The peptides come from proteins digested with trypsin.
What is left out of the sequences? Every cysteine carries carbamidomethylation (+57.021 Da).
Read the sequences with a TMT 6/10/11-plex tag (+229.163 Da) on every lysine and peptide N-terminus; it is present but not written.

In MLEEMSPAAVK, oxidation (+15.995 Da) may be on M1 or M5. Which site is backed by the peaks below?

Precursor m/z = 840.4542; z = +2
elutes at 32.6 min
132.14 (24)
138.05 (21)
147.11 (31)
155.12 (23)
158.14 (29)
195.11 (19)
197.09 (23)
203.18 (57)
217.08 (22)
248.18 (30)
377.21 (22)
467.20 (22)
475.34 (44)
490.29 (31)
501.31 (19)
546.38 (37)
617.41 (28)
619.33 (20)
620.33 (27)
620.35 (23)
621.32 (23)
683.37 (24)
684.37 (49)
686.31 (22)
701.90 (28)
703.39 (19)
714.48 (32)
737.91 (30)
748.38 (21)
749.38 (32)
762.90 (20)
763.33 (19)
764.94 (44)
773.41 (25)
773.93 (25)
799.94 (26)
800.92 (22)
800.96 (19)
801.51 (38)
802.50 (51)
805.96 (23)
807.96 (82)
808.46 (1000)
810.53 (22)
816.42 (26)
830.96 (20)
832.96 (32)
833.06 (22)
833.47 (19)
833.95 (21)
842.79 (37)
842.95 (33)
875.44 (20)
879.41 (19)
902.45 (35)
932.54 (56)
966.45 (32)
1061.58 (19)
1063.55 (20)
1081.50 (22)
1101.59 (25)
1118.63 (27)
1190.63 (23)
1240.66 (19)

The location is M1: M[+15.9949]LEEMSPAAVK. Fits M1, not M5: b2 at 490.29, y7 at 932.54 and y9 at 1190.63.

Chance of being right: 0.99
Annotation: 377.21 [b1], 475.34 [y2], 490.29 [b2], 546.38 [y3], 617.41 [y4], 619.33 [b3], 714.48 [y5], 748.38 [b4], 801.51 [y6], 808.46 [prec-64(2+)], 879.41 [b5], 902.45 [b6-64], 932.54 [y7], 966.45 [b6], 1061.58 [y8], 1190.63 [y9]